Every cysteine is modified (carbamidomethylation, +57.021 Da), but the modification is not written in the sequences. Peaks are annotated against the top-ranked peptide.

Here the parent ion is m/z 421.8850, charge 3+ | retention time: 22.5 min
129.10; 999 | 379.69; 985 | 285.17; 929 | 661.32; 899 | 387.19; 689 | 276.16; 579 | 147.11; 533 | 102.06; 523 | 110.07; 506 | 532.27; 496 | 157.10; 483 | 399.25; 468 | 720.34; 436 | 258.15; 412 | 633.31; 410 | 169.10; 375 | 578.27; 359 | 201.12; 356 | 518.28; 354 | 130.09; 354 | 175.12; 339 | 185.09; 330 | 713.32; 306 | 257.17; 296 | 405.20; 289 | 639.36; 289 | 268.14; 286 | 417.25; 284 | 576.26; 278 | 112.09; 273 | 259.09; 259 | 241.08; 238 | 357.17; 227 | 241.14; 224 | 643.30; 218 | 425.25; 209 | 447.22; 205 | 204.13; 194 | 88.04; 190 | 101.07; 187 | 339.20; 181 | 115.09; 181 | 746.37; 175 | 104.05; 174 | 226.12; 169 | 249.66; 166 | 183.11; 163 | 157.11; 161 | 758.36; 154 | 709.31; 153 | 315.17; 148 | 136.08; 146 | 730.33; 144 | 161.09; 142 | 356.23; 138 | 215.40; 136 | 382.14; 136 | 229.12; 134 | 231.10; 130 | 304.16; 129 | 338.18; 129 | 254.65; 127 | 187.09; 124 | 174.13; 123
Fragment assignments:
147.11 y(1)
276.16 y(2)
405.20 y(3)
518.28 y(4)
633.31 y(5)
720.34 y(6)
356.23 b(3)
746.37 b(7)
129.10 y(1)-H2O
130.09 y(1)-NH3
258.15 y(2)-H2O
387.19 y(3)-H2O
339.20 b(3)-NH3
425.25 b(4)-H2O
315.17 internal LNS
88.04 D immonium
102.06 E immonium
ID: KLNSTSDIEEK
Certainty: almost certain
Close rivals: none in contention
Elemental formula: C52H90N14O22; Share of listed intensity explained: 33%; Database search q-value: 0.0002; Protein: Protein phosphatase 1 regulatory subunit 12B (PPP1R12B, O60237); Protein positions: 501-511; Precursor neutral mass: 1262.633 Da; Residues whose order the peaks leave open: K1-N3, S4-T5

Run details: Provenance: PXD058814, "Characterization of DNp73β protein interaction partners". Origin (species): Homo sapiens. Recorded for this sample: strain: Saos-2; material: cells; extract: co-immunoprecipitate. Peptides were produced with trypsin as the protease. Instrument and fragmentation method: Q Exactive HF, HCD.